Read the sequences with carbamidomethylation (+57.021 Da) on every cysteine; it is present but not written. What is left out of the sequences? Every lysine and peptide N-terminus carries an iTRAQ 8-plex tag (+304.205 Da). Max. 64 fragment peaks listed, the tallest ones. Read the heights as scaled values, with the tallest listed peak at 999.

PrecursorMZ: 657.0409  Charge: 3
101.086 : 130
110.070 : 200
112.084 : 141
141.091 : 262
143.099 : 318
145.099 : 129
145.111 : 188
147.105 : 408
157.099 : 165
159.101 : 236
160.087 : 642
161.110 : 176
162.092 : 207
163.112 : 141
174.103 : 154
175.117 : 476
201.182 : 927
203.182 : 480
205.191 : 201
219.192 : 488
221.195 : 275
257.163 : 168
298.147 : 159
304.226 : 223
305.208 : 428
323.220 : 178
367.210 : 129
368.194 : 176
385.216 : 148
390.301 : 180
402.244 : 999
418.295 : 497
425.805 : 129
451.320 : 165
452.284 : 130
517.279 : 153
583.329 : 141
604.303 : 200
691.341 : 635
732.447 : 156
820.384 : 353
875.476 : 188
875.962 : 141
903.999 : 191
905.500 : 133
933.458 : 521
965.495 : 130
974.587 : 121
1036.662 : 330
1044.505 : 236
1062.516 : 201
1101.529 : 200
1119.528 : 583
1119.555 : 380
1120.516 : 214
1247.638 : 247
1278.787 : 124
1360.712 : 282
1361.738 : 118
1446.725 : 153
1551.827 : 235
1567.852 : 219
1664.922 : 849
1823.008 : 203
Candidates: {"LKGELESSDQVR": "confident, 99%"}
Modifications: only the fixed ones | Matched intensity: 37% | Neutral mass: 1968.101 Da | Residues whose order the peaks leave open: Q10-V11
Peaks accounted for: {"175.117": "y1", "402.244": "y3", "517.279": "y4", "604.303": "y5", "691.341": "y6", "820.384": "y7", "933.458": "y8", "1062.516": "y9", "1119.528": "y10", "1551.827": "y11", "418.295": "b1", "425.805": "b2++", "1036.662": "b4", "1278.787": "b6", "1567.852": "b9", "257.163": "y2-NH3", "385.216": "y3-NH3", "1044.505": "y9-H2O", "1101.529": "y10-H2O", "390.301": "a1"}

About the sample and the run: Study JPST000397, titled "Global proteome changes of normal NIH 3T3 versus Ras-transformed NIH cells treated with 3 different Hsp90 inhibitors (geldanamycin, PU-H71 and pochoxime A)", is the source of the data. Sample species: Mus musculus. Sample conditions: material: cultured fibroblast cells; time: 24 h treatment; medium: DMEM with 10% fetal bovine serum; mixed in run: normal NIH-3T3 and Ras-transformed NIH-3T3 cells treated with vehicle (DMSO), geldanamycin, PU-H71 or pochoxime A. The peptides come from proteins digested with trypsin. MS used: TripleTOF 5600.